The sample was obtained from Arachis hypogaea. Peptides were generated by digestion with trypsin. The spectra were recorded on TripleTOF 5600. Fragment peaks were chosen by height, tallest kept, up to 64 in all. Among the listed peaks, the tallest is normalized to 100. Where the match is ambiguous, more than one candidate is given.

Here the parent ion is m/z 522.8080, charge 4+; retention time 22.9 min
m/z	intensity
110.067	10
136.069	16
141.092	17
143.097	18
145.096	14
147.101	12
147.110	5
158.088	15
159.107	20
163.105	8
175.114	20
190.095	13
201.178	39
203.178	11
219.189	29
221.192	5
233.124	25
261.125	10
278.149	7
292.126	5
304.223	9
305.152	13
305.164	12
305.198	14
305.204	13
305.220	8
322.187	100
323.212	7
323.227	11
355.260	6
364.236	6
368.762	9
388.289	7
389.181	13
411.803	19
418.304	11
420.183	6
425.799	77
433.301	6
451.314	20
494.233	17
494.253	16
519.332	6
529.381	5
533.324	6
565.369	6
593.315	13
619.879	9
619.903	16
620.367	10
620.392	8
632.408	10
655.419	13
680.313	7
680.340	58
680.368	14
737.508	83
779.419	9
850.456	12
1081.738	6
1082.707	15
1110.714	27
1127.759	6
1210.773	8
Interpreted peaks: y2 = 322.187, y4 = 494.233, y5 = 593.315, y6 = 680.340, y7 = 779.419, y8 = 850.456, b1 = 737.508, b2++ = 425.799, b4 = 1110.714, b5++ = 619.879, b6++ = 655.419, y2-NH3 = 305.164, y3-NH3 = 420.183, internal PY = 261.125, internal PYQ = 389.181
Assignment: (itraq8)-K(itraq8)LPYQAVSVGDFR, probability 0.99
PTMs: an iTRAQ 8-plex tag on the N-terminus and an iTRAQ 8-plex tag on K1 | Calculated monoisotopic mass: 2087.1989 Da | Explained intensity: 44% | Protein: Serpin domain-containing protein (Ahy_A01g004462, A0A445EW59) | Residues: 284-296 | Taxon: Arachis hypogaea